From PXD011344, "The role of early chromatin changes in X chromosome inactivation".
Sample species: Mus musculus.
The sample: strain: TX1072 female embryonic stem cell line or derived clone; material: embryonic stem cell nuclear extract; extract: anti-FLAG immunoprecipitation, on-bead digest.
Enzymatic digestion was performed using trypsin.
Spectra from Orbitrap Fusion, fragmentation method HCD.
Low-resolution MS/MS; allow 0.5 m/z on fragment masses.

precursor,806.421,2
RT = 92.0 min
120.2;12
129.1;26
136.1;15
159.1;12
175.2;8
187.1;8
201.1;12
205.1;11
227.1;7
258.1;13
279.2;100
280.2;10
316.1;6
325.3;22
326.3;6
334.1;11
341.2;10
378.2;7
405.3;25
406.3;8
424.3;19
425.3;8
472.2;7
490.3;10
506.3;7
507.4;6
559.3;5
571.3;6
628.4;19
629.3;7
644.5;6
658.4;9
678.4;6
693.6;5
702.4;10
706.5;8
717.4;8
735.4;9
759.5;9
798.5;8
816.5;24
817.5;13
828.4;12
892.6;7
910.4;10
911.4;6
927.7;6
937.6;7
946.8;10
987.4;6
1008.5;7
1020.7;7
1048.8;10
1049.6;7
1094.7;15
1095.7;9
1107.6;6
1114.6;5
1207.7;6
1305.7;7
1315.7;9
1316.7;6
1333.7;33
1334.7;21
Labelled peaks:
136.1,immonium Y
187.1,b(2)-H2O+
205.1,b(2)+
279.2,y(2)+
316.1,b(3)-H2O+
334.1,b(3)+
378.2,y(3)+
405.3,b(4)+
406.3,b(4)+ isotope
490.3,a(5)+
506.3,y(4)+
678.4,a(7)+
702.4,y(6)+
706.5,b(7)+
735.4,a(8)+
910.4,b(9)+
911.4,b(9)+ isotope
1020.7,y(9)-NH3+
1094.7,y(10)+
1095.7,y(10)+ isotope
1207.7,y(11)+
1305.7,a(13)+
1315.7,b(13)-H2O+
1333.7,b(13)+
1334.7,b(13)+ isotope
Suggested sequence: FGEAIGMGFPVKVPY - very likely, 90%
PTMs: none; Monoisotopic mass: 1610.8167 Da; Taxon: Mus musculus; Peptide ends: one end was not made by the enzyme; Residues the ladder does not order: F1-G2, G6-M7, G8-F9, P10-V11, P14-Y15